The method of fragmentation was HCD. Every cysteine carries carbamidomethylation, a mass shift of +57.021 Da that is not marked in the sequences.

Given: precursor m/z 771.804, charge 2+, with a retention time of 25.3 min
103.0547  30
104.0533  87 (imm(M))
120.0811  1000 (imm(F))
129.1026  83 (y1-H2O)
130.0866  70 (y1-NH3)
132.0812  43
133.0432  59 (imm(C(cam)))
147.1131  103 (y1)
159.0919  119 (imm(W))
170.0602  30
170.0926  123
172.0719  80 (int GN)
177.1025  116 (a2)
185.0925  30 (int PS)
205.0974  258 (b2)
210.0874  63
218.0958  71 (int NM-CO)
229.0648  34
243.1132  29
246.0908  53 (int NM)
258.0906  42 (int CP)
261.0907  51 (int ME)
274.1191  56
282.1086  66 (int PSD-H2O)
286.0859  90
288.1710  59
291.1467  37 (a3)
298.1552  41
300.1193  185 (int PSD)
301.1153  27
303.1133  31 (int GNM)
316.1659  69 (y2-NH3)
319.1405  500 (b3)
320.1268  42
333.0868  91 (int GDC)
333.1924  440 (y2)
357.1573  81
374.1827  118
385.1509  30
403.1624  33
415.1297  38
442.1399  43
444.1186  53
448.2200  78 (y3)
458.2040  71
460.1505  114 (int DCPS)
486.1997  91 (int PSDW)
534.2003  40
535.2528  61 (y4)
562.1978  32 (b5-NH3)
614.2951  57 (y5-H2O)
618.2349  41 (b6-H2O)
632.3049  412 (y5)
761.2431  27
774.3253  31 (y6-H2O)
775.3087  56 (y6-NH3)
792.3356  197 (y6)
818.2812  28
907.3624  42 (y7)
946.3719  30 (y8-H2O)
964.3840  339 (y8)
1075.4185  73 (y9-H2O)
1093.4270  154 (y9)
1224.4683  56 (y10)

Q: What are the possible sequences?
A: FGNMEGDCPSDWK
Confidence in the match: 99%